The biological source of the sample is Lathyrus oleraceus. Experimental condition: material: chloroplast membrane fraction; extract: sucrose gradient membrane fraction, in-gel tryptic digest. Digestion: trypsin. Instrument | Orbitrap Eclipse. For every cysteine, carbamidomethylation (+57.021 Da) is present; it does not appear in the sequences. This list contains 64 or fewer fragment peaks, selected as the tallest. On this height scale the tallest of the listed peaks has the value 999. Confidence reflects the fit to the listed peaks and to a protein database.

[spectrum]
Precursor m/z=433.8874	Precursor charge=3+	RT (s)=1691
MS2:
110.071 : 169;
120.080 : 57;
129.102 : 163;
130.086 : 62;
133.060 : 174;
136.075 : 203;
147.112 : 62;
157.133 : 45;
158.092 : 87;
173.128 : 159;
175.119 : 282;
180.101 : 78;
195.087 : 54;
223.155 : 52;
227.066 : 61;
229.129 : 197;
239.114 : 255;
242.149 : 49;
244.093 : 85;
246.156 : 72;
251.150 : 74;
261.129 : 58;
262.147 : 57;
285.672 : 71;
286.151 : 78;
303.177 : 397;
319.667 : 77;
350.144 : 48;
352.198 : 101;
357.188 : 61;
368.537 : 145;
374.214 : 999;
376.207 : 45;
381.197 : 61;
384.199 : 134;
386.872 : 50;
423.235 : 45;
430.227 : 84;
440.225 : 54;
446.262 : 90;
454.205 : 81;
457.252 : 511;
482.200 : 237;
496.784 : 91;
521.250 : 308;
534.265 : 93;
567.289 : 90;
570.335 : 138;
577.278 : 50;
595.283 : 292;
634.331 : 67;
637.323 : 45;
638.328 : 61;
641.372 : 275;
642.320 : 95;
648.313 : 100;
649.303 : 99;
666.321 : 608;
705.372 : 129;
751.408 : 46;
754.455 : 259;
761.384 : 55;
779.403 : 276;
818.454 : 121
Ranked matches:
1. DQTHLALM(ox)AGAR - 0.99
Precursor error: +0.2 ppm | Matched intensity: 74% | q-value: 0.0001
Assigned peaks:
y1	175.119
y2	246.156
y3	303.177
y4	374.214
y5	521.250
y5++	261.129
y6	634.331
y7	705.372
y8	818.454
b2	244.093
b4	482.200
b5	595.283
b6	666.321
b7	779.403
y1-NH3	158.092
y2-NH3	229.129
y3-NH3	286.151
y4-NH3	357.188
y5-CH4SO	457.252
y6-CH4SO	570.335
y7-CH4SO	641.372
y8-CH4SO	754.455
b2-NH3	227.066
b5-H2O	577.278
b6-H2O	648.313
b7-H2O++	381.197
a4	454.205
a5	567.289
a6	638.328
a7	751.408
int. HL-CO	223.155
int. TH	239.114
int. HL	251.150
int. THL	352.198
int. THLA	423.235
immonium H	110.071